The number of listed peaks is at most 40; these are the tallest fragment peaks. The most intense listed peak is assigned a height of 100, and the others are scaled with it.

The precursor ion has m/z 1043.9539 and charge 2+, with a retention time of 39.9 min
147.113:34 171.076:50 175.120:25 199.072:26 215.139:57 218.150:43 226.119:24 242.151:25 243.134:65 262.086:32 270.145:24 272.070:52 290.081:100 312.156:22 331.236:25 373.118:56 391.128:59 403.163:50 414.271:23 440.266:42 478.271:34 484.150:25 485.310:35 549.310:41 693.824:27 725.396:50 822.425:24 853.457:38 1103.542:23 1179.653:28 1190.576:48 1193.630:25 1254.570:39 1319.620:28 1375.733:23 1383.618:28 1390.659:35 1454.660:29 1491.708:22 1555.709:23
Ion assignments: 147.113 is y1, 218.150 is y2, 331.236 is y3, 478.271 is y4, 549.310 is y5, 822.425 is y7, 1254.570 is y11, 1383.618 is y12, 1454.660 is y13, 1555.709 is y14, 243.134 is b2, 403.163 is b3, 414.271 is y4-CH4SO, 485.310 is y5-CH4SO, 1103.542 is y10-CH4SO, 1190.576 is y11-CH4SO, 1319.620 is y12-CH4SO, 1390.659 is y13-CH4SO, 1491.708 is y14-CH4SO, 215.139 is a2, 373.118 is C(+57.02)ET-H2O internal, 391.128 is C(+57.02)ET internal
Proposed peptides:
1) IEC(+57.02)ETAESTEDC(+57.02)IAM(+15.99)IAK - confident
Mass error: +1.3 ppm | Protein: Serotransferrin (TF, A0ABI7XZV6) | Location: 390-407 | Taxon: Felis catus | Measured neutral mass: 2085.893 Da

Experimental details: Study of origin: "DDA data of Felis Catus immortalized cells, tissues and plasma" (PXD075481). The sample derives from Felis catus. The sample: material: brain tissue; health: healthy. Digest: trypsin. Which instrument and fragmentation? Q Exactive HF and HCD.